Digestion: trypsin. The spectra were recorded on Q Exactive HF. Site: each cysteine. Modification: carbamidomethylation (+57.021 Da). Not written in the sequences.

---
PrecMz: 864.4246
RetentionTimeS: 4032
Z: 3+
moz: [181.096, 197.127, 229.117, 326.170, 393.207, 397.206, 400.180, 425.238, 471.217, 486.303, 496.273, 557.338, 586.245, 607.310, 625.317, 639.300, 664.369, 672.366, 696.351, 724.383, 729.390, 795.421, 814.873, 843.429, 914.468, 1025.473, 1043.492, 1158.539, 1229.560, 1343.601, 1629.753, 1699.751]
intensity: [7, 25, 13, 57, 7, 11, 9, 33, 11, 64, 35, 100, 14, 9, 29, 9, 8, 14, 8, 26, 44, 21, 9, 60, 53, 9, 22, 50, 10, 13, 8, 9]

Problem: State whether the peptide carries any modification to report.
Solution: Nope.

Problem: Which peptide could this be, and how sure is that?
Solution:
1. AVEPVEVAPAPTSNADEANGDAPLTR (confidence 0.99)

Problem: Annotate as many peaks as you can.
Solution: 486.303 -> y(4) | 557.338 -> y(5) | 672.366 -> y(6) | 729.390 -> y(7) | 843.429 -> y(8) | 914.468 -> y(9) | 1043.492 -> y(10) | 1158.539 -> y(11) | 1229.560 -> y(12) | 1343.601 -> y(13) | 814.873 -> y(16)²⁺ | 1699.751 -> y(17) | 397.206 -> b(4) | 496.273 -> b(5) | 625.317 -> b(6) | 724.383 -> b(7) | 795.421 -> b(8) | 607.310 -> b(6)-H2O | 197.127 -> internal-PV | 229.117 -> internal-VE | 326.170 -> internal-VEP | 400.180 -> internal-PTSN | 425.238 -> internal-VEPV | 471.217 -> internal-PTSNA | 586.245 -> internal-PTSNAD

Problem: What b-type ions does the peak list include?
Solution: b4, b5, b6, b7 and b8.